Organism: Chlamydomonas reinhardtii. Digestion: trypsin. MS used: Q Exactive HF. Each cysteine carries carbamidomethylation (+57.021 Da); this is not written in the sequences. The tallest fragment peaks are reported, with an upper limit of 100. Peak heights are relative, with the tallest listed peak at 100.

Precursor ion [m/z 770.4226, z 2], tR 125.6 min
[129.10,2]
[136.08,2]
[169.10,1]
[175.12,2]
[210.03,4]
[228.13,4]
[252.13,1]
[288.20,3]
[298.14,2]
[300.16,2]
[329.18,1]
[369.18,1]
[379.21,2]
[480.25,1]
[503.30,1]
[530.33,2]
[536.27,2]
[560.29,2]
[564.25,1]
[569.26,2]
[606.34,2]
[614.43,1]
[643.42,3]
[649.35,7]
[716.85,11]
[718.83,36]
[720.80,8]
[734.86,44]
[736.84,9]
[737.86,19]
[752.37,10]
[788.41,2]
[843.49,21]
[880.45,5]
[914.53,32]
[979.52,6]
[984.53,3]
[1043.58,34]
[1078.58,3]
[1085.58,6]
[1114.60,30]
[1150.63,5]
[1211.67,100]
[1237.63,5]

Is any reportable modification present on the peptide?
No, none to report.

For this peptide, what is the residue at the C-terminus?
Arginine (R)

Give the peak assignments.
y_1 +R = 175.12; y_2 +L = 288.20; y_4 +LE = 530.33; y_5 +L = 643.42; y_7 +AE = 843.49; y_8 +A = 914.53; y_9 +E = 1043.58; y_10 +A = 1114.60; y_11 +P = 1211.67; y_11²⁺ = 606.34; b_2 +LN = 228.13; b_3 +T = 329.18; b_5-NH3 = 480.25; int(PA) = 169.10; int(PAE) = 298.14; int(PAEA) = 369.18

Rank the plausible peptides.
LNTPAEAAELLELR - almost certain, 99%

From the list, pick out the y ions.
y1, y2, y4, y5, y7, y8, y9, y10 and y11.

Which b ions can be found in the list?
b2 and b3.